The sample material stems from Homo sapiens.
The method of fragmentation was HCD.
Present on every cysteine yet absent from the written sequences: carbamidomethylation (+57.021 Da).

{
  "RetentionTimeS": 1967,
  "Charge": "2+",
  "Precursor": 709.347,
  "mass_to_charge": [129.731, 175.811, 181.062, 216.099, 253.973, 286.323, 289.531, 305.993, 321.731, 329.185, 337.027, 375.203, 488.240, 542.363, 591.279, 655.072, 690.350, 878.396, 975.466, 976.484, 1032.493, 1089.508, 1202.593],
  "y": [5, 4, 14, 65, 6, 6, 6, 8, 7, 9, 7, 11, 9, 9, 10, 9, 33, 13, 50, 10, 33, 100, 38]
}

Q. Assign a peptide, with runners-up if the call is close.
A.
- SQLGGPGMVTDAER (prob. 99%)

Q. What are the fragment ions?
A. b2 (216.099); b3 (329.185); y3 (375.203); y9++ (488.240); y5 (591.279); y6 (690.350); y9 (975.466); y10 (1032.493); y11 (1089.508); y12 (1202.593)

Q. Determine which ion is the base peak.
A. m/z 1089.508 is y11: the last 11 residues (GGPGMVTDAER), charge 1+.

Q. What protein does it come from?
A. General transcription factor II-I repeat domain-containing protein 2A (GTF2IRD2, Q86UP8), residues 188 to 201; the same sequence is also encoded elsewhere (other genes: 1).

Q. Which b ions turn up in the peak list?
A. b2 and b3.

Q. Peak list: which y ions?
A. y3, y5, y6, y9, y10, y11 and y12.